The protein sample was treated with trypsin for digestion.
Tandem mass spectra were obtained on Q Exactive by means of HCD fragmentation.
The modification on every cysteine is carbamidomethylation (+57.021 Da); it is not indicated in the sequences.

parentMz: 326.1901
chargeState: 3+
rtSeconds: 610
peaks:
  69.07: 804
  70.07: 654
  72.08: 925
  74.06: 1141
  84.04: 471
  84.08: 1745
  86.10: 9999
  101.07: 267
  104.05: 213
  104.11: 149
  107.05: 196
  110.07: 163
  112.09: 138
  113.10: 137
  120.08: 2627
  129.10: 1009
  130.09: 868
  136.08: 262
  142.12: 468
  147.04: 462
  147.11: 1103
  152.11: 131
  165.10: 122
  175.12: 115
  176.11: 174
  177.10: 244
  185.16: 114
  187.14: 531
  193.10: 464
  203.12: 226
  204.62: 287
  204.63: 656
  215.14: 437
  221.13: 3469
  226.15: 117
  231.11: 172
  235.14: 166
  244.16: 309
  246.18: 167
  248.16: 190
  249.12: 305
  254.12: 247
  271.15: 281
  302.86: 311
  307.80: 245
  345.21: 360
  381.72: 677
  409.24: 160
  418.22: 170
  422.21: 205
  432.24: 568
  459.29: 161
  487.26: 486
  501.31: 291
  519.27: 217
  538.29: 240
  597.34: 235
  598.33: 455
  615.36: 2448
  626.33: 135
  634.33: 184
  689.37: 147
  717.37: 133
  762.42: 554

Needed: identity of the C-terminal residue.
Lysine (K).

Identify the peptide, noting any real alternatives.
ITFNRPTK
Confidence: very high, 99%

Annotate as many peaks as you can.
- 70.07: imm(P)
- 74.06: y1^2+
- 84.08: imm(K-NH3)
- 86.10: imm(L/I)
- 112.09: imm(R-NH3)
- 120.08: imm(F)
- 129.10: y1-H2O
- 130.09: y1-NH3
- 147.11: y1
- 187.14: a2
- 215.14: b2
- 221.13: internal TF-CO
- 231.11: internal TF-H2O
- 248.16: y2
- 249.12: internal TF
- 271.15: internal NR
- 345.21: y3
- 381.72: y6^2+
- 418.22: internal FNR
- 432.24: y7^2+
- 501.31: y4
- 519.27: internal TFNR
- 597.34: y5-H2O
- 598.33: y5-NH3
- 615.36: y5
- 762.42: y6

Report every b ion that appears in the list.
b2.

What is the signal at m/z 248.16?
m/z 248.16, ion y2, the last 2 residues (TK), charge 1+.

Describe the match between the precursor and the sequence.
The theoretical value, m/z 326.1907, yields a relative error of -1.7 ppm.